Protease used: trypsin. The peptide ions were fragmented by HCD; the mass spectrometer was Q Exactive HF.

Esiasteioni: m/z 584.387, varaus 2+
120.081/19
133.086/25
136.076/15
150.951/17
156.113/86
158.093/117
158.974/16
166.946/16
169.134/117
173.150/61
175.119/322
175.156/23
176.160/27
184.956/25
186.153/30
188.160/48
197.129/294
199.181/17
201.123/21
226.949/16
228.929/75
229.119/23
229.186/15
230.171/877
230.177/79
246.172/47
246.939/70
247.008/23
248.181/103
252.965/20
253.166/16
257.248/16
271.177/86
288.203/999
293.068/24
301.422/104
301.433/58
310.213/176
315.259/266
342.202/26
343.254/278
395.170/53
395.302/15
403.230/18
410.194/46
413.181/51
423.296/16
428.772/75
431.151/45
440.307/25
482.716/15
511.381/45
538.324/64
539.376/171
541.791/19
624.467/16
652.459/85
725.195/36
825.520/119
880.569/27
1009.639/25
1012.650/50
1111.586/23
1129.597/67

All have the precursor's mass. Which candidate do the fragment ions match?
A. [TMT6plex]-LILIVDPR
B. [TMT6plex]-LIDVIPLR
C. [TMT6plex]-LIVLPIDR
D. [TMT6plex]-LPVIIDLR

[TMT6plex]-LPVIIDLR, listed as D.

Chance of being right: 99%
Peak assignments: 158.093 y1-NH3, 169.134 internal-PV-CO, 175.119 y1, 197.129 internal-PV, 201.123 internal-ID-CO, 229.119 internal-ID, 230.171 cleaved tag, 271.177 y2-NH3, 288.203 y2, 310.213 internal-PVI, 315.259 a1, 342.202 internal-IID, 343.254 b1, 403.230 y3, 423.296 internal-PVII, 440.307 b2, 511.381 a3, 538.324 internal-PVIID, 539.376 b3, 624.467 a4, 652.459 b4, 825.520 y7, 880.569 b6